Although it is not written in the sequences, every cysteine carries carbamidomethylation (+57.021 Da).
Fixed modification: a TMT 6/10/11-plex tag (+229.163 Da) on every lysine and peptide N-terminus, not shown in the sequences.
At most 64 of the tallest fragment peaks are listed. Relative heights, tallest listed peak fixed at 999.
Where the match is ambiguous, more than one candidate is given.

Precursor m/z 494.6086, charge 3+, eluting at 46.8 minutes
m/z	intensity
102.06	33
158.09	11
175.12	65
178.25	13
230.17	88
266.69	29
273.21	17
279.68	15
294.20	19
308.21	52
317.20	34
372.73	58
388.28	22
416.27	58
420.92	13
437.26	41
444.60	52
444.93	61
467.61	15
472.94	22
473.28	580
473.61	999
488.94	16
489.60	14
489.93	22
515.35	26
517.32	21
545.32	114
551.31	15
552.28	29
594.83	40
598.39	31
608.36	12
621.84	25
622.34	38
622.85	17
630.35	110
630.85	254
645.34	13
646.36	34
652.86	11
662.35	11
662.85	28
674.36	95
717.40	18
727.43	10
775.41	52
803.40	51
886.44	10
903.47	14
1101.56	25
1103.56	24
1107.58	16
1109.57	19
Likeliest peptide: SVEEEM[Oxidation]KR, 99%
Elemental formula: C56[13C]8H110N14[15N]2O21S
Monoisotopic mass: 1480.7961 Da
Precursor mass error: +5.3 ppm
Intensity explained: 66%
Protein: Addiction module antitoxin, RelB/DinJ family (Dhaf_3445, B8FPN1)
Protein positions: 90-97
Neutral mass: 1480.804 Da
What each peak is: 102.06 immonium E, 158.09 y1-NH3, 175.12 y1, 230.17 whole tag, 266.69 y2^2+, 317.20 b1, 388.28 a2, 416.27 b2, 473.28 p-CH4SO^3+, 473.61 p-CH4SO^3+ isotope, 515.35 y2-NH3, 517.32 a3, 545.32 b3, 645.34 b7-H2O^2+, 646.36 a4, 674.36 b4, 775.41 a5, 803.40 b5, 886.44 b6-CH4SO

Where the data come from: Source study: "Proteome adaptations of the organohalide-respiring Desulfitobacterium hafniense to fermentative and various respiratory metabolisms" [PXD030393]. The sample was taken from Desulfitobacterium hafniense DCB-2. Sample conditions: strain: DCB-2; material: cells; extract: OFF-Gel peptide fraction; fraction: 03. The protein sample was treated with trypsin for digestion. Measured on Orbitrap Fusion Lumos (HCD).